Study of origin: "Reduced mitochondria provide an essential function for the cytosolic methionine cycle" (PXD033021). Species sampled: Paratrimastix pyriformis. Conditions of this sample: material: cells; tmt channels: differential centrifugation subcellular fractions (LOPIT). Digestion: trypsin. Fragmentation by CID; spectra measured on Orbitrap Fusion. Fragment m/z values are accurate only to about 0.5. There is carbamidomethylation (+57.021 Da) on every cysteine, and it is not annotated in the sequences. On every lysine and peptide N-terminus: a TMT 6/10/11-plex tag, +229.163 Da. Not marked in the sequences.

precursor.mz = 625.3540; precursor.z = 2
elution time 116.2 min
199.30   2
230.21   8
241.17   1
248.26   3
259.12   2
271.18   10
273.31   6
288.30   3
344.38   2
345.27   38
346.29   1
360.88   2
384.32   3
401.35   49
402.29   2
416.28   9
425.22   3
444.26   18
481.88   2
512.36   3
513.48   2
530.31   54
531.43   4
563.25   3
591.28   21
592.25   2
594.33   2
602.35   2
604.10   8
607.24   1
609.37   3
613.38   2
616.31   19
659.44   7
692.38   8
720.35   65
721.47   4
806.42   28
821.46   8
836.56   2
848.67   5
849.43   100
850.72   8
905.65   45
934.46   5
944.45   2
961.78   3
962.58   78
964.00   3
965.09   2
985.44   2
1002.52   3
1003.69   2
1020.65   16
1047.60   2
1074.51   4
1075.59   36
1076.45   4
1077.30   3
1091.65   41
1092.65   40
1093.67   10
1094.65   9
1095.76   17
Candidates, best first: {"DVFEEIIR": 0.99}
Modified residues: only the fixed ones; Formula: C54[13C]4H93N12[15N]O17; Precursor mass error: +1.4 ppm; Source protein: Ras-related protein Rap-1 (PAPYR_7758, A0ABQ8UHZ1); Residues: 157-164; Protein's organism: Paratrimastix pyriformis; Neutral mass: 1248.693 Da; Order not fixed by the main ion series: none
Peak labels:
- 288.30: y2
- 401.35: y3
- 530.31: y4
- 659.44: y5
- 806.42: y6
- 905.65: y7
- 345.27: b1
- 444.26: b2
- 591.28: b3
- 720.35: b4
- 849.43: b5
- 962.58: b6
- 1075.59: b7
- 271.18: y2-NH3
- 384.32: y3-NH3
- 512.36: y4-H2O
- 944.45: b6-H2O
- 416.28: a2
- 563.25: a3
- 692.38: a4
- 821.46: a5
- 934.46: a6
- 1047.60: a7
- 616.31: precursor-H2O^2
- 402.29: y3 13C
- 531.43: y4 13C
- 592.25: b3 13C
- 721.47: b4 13C
- 1076.45: b7 13C